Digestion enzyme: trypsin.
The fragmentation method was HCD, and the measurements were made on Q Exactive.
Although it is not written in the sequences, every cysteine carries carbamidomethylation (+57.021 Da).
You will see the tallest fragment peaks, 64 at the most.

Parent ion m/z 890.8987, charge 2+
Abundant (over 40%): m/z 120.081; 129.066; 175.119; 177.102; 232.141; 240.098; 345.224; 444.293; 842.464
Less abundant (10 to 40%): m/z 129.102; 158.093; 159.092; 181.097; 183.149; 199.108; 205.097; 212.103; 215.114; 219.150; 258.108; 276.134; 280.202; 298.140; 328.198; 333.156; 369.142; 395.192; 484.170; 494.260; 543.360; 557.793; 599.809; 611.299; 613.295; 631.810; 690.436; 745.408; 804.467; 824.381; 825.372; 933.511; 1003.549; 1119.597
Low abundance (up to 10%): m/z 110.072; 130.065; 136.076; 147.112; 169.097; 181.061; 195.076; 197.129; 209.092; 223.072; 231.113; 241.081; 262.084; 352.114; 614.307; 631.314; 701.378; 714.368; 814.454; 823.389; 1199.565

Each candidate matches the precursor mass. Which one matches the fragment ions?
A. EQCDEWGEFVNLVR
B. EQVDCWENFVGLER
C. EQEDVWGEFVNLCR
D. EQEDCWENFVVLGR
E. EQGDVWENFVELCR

Best fit: D
b and y ions matched: 4 for A, 2 for B, 2 for C, 10 for D and 2 for E.

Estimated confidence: 0.99
Peak annotations: 120.08 imm F; 158.09 y1-NH3+; 159.09 imm W; 175.12 y1+; 215.11 y2-NH3+; 232.14 y2+; 240.10 b2-H2O+; 241.08 b2-NH3+; 258.11 b2+; 328.20 y3-NH3+; 345.22 y3+; 369.14 b3-H2O+; 444.29 y4+; 484.17 b4-H2O+; 543.36 y5+; 631.31 y10-H2O++; 631.81 y10-NH3++; 690.44 y6+; 804.47 y7+; 933.51 y8+; 1119.60 y9+